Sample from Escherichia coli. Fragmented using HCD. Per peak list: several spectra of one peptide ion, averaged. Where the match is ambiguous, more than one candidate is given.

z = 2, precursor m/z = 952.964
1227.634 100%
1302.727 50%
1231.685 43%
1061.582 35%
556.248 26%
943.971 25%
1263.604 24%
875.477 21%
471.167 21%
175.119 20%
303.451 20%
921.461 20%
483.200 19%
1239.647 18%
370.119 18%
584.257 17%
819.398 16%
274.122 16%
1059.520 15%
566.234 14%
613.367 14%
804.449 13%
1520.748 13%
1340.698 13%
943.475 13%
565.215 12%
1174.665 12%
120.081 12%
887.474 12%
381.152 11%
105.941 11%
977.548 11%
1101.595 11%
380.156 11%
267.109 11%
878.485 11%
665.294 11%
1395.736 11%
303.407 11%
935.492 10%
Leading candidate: GM[Oxidation]C[Carbamidomethyl]SLIPNLEGISDNIR, probability 60%
Interpreted peaks:
y1: 175.119
b5: 565.215
parent-H2O++: 943.971
y11: 1227.634
y12: 1340.698